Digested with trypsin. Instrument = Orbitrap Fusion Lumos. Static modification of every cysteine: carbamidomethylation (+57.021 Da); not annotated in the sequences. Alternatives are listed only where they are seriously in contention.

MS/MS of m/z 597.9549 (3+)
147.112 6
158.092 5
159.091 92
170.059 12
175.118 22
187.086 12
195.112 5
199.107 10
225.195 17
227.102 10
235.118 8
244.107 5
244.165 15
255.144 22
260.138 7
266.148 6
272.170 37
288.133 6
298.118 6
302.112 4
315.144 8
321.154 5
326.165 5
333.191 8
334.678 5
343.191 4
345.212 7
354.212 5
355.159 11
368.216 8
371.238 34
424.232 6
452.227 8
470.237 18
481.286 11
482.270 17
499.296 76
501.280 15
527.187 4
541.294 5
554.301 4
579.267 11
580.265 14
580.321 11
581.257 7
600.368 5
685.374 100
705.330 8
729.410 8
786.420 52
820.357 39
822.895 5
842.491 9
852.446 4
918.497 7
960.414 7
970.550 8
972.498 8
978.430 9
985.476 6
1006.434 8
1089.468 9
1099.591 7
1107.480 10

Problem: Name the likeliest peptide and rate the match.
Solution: KFGEGWDWTWQVPR [99%]

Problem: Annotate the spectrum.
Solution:
y(1)-NH3	158.092
immonium W	159.091
y(1)	175.118
int(GW)	244.107
y(2)-NH3	255.144
int(WT-CO)	260.138
y(2)	272.170
int(WT)	288.133
int(WD)	302.112
int(WQ)	315.144
b(3)	333.191
y(5)-NH3^2	334.678
y(5)^2	343.191
y(3)-NH3	354.212
y(3)	371.238
y(4)-H2O	481.286
y(4)-NH3	482.270
y(4)	499.296
y(5)	685.374
b(6)	705.330
y(6)	786.420
b(7)	820.357
y(7)	972.498
b(8)	1006.434
b(9)-H2O	1089.468
b(9)	1107.480